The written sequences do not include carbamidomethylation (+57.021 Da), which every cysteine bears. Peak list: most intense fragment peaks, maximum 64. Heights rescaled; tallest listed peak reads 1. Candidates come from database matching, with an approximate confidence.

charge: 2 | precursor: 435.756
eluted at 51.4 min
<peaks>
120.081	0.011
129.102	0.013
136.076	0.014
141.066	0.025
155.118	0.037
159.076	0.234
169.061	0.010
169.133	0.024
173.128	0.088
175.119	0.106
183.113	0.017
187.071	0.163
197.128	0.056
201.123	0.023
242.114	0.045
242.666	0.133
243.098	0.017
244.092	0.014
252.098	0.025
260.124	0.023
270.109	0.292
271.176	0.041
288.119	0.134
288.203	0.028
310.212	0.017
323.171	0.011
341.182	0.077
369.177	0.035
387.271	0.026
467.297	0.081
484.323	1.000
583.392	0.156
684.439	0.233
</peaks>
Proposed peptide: DATVPVIR
Assignment confidence: firm, 99%
Mods: none
Formula: C38H67N11O12
Calculated monoisotopic mass: 869.4971 Da
Share of listed intensity explained: 91%
Residues whose order the peaks leave open: D1-A2
Interpreted peaks: 175.119 is y1, 288.203 is y2, 387.271 is y3, 484.323 is y4, 242.666 is y4^2+, 583.392 is y5, 684.439 is y6, 187.071 is b2, 288.119 is b3, 271.176 is y2-NH3, 467.297 is y4-NH3, 169.061 is b2-H2O, 270.109 is b3-H2O, 369.177 is b4-H2O, 159.076 is a2, 260.124 is a3, 169.133 is int(VP-CO), 173.128 is int(TV-CO), 183.113 is int(TV-H2O), 197.128 is int(VP), 201.123 is int(TV), 310.212 is int(PVI)

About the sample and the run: Peptides were generated by digestion with trypsin. The mass spectrometer used was Orbitrap Exploris 480, with HCD as the fragmentation method.